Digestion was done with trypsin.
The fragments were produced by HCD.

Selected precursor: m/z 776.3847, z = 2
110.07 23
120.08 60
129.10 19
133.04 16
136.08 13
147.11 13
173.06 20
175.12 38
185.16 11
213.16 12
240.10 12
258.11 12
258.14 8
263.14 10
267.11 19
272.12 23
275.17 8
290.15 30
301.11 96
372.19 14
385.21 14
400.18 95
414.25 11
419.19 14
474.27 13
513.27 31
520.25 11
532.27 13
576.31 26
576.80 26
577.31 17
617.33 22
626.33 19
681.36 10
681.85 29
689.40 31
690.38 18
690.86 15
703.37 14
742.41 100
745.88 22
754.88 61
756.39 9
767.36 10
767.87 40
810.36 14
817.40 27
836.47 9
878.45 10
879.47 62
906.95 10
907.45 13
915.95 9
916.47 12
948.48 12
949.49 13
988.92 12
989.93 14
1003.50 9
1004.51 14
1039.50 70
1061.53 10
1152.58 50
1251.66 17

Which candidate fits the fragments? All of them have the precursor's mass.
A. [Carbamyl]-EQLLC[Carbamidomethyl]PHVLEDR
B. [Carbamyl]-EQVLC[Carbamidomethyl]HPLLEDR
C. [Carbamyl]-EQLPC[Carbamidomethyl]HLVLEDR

Chosen: B ([Carbamyl]-EQVLC[Carbamidomethyl]HPLLEDR). How many b and y ions match? 8 for A, 17 for B and 8 for C.

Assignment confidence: 0.99
Explained peaks: 742.41 y6+ | 301.11 b2+ | 400.18 b3+ | 1039.50 y8+ | 879.47 y7+ | 1152.58 y9+ | 767.87 p-NH3++ | 175.12 y1+ | 513.27 b4+ | 290.15 y2+ | 681.85 y11-NH3++ | 576.80 y9++ | 110.07 imm(H) | 617.33 y10-H2O++ | 173.06 b1+ | 626.33 y10++ | 1251.66 y10+ | 133.04 imm(C(cam)) | 810.36 b6+ | 419.19 y3+ | 372.19 a3+ | 532.27 y4+ | 213.16 VL internal | 185.16 VL-CO internal | 520.25 y8++ | 681.36 y11-H2O++